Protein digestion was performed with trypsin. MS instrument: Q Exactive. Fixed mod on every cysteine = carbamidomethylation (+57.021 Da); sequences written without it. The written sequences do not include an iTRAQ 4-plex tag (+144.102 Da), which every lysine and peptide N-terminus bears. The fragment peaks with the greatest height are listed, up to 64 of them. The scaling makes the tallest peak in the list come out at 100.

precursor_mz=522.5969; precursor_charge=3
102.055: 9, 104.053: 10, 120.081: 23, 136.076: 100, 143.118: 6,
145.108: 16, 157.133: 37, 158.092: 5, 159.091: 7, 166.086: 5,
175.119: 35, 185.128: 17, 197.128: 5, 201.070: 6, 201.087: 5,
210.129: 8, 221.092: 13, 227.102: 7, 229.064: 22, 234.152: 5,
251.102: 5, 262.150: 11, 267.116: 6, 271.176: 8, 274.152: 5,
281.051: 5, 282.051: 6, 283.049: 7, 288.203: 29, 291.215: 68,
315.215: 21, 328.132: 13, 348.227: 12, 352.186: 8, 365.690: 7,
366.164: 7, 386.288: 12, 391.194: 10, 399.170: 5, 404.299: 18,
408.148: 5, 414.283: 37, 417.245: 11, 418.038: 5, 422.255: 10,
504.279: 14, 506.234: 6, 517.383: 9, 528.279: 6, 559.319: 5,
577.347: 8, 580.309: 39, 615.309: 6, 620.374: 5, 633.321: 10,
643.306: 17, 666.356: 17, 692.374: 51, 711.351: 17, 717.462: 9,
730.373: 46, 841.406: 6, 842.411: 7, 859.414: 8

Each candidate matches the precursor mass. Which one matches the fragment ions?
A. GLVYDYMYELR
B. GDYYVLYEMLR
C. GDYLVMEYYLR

Select A (GLVYDYMYELR).

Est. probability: 99%
Assignments: y1 (175.119); y2 (288.203); y3 (417.245); y4 (580.309); y5 (711.351); b2 (315.215); b3 (414.283); b4 (577.347); b5 (692.374); y1-NH3 (158.092); y2-NH3 (271.176); a3 (386.288); imm E (102.055); imm M (104.053); imm Y (136.076); intact tag (145.108)